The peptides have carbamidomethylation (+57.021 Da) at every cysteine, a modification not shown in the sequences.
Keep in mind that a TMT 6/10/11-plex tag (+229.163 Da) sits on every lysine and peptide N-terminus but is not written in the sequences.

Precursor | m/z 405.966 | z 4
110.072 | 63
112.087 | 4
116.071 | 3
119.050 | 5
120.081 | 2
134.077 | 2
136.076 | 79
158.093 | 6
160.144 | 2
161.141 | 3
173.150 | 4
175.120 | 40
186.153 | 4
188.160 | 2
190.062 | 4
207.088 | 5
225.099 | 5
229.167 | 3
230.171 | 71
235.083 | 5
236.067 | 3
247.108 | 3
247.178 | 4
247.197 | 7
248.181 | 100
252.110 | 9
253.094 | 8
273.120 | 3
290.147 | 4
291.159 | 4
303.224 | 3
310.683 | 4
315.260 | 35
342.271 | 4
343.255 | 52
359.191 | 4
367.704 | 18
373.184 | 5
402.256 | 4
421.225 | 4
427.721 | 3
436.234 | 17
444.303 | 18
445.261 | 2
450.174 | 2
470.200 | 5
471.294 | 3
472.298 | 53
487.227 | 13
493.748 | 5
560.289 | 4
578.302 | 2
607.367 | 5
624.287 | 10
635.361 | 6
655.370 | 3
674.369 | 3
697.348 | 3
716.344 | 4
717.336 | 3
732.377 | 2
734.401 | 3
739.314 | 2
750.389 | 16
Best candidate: IEYVS[+79.9663]LDAFVR (low, 50%) or LTVDEDLSDIDR at M+1 (very low, 10%)
Labelled peaks for the leading candidate: y(1) (175.120) | b(1) (343.255) | b(2) (472.298) | b(3) (635.361) | y(1)-NH3 (158.093) | a(1) (315.260) | a(2) (444.303) | a(3) (607.367) | imm R-NH3 (112.087) | imm F (120.081) | imm Y (136.076) | intact tag (230.171)

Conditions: The sample was prepared from Mus musculus. The sample: strain: C57BL/6J; material: pancreatic islets.